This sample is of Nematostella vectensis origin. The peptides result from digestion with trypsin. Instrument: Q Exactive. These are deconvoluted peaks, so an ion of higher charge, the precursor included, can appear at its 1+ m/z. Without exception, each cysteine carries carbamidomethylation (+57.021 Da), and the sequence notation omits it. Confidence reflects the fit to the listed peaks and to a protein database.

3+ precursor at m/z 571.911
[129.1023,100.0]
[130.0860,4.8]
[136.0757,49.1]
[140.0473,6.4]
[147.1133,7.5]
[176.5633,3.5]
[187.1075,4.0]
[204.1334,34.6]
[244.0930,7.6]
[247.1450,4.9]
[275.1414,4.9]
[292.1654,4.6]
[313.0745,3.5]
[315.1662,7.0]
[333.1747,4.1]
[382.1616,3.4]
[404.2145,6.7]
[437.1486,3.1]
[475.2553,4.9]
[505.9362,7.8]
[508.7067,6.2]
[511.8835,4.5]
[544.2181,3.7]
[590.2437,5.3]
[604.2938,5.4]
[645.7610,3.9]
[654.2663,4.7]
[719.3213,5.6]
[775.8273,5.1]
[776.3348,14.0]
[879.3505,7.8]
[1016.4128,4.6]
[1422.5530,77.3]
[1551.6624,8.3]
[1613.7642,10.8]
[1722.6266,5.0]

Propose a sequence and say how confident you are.
YKDQYHCDEAAEGK [high]

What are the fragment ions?
129.1023 = y1-H2O | 130.0860 = y1-NH3 | 136.0757 = imm Y | 147.1133 = y1 | 187.1075 = y2-NH3 | 204.1334 = y2 | 244.0930 = internal-DQ | 275.1414 = b2-NH3 | 292.1654 = b2 | 315.1662 = y3-H2O | 333.1747 = y3 | 404.2145 = y4 | 475.2553 = y5 | 508.7067 = y9^2+ | 544.2181 = internal-DQYH | 590.2437 = y10^2+ | 604.2938 = y6 | 645.7610 = y11-NH3^2+ | 654.2663 = y11^2+ | 719.3213 = y7 | 775.8273 = y13^2+ | 879.3505 = y8 | 1016.4128 = y9 | 1422.5530 = y12

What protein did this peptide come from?
Golgi apparatus protein 1 (NEMVEDRAFT_v1g81294, A7RHA9), residues 271 to 284.